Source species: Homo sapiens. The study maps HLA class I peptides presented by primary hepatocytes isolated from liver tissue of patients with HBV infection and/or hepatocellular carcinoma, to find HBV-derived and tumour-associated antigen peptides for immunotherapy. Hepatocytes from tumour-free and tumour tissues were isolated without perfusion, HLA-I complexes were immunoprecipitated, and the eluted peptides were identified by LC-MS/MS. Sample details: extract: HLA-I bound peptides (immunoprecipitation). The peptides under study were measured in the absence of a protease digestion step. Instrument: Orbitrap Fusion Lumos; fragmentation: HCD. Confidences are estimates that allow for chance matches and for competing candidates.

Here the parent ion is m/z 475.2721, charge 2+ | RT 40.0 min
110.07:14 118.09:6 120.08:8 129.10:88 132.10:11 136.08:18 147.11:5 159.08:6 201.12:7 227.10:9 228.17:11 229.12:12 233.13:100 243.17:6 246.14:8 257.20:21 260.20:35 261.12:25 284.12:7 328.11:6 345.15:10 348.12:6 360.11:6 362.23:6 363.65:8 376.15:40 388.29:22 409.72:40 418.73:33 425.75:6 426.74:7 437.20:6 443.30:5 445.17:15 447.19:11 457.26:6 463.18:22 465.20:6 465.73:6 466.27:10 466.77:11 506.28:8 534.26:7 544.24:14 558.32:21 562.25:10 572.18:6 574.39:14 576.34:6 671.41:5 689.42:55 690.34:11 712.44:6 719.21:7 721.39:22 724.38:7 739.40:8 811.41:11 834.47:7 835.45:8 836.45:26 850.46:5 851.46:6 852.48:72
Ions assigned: y1 +I 132.10, y2 +K 260.20, y3 +K 388.29, y5 +SV 574.39, y6 +D 689.42, y7 +Y 852.48, y7^2 426.74, b2 +PY 261.12, b3 +D 376.15, b4 +S 463.18, b5 +V 562.25, b6 +K 690.34, b7^2 +K 409.72, y2-NH3 243.17, y6-H2O 671.41, y7-H2O 834.47, y7-NH3 835.45, b4-H2O 445.17, b5-H2O 544.24, a2 233.13, a5 534.26, precursor-H2O^2 466.27, VK internal 228.17, KK internal 257.20, SVKK internal 443.30, YDSV internal 465.20, immonium Y 136.08, precursor-H2O^2 isotope 466.77
Shortlist:
  PYDSVKKI	99%
Chemical formula: C44H72N10O13 | Monoisotopic mass: 948.5280 Da | Backbone bonds with an ion: 7 of 7 | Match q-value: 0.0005 | Protein match: Ubiquitin D (UBD, O15205) | Residues whose order the peaks leave open: none